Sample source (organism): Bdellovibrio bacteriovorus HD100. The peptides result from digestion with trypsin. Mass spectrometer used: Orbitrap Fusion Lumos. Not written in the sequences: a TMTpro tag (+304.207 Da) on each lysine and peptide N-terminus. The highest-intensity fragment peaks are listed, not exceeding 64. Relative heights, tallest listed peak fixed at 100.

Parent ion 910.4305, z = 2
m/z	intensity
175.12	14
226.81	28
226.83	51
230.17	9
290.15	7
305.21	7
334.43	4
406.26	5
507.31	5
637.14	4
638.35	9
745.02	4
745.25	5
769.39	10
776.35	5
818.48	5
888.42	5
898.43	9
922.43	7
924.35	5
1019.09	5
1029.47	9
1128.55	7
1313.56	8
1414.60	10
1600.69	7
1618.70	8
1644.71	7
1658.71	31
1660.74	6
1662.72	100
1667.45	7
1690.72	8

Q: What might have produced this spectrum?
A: TTMMEMVTATEDR 0.99

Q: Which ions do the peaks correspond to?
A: 175.12 [y1]; 290.15 [y2]; 305.21 [whole tag]; 406.26 [b1]; 507.31 [b2]; 638.35 [b3]; 769.39 [b4]; 898.43 [b5]; 922.43 [y8]; 1029.47 [b6]; 1128.55 [b7]; 1313.56 [y11]; 1414.60 [y12]

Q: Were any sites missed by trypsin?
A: No.

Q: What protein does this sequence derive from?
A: Segregation and condensation protein A (scpA, Q6MLN1), residues 188 to 200.